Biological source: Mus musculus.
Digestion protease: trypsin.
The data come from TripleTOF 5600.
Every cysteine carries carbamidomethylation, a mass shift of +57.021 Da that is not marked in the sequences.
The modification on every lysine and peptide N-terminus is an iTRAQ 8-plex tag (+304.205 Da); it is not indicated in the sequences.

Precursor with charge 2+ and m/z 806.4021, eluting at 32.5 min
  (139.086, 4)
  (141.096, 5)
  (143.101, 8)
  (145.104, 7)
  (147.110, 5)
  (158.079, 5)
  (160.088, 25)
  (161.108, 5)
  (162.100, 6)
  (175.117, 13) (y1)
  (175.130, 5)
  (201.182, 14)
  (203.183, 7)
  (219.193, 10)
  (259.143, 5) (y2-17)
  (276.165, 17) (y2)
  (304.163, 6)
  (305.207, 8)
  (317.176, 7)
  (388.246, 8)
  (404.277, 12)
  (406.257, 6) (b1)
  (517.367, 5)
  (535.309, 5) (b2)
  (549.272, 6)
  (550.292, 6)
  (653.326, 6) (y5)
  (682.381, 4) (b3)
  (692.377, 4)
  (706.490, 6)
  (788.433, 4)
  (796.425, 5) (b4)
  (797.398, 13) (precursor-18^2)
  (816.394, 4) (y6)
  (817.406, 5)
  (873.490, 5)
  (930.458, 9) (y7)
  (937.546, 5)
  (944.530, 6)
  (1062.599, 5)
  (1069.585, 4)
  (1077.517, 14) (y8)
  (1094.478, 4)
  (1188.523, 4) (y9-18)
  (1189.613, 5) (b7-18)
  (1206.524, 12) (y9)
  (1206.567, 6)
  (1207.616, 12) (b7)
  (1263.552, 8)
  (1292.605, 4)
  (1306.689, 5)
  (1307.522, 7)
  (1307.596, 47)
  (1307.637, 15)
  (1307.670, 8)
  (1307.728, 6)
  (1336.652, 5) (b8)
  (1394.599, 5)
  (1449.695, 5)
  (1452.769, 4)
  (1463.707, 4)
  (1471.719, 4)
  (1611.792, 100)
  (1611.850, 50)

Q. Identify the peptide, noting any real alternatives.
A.
#1 TEFNYFTETR, probability 0.99

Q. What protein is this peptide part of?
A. Protein prune homolog 2 (Prune2, Q52KR3), residues 64 to 73.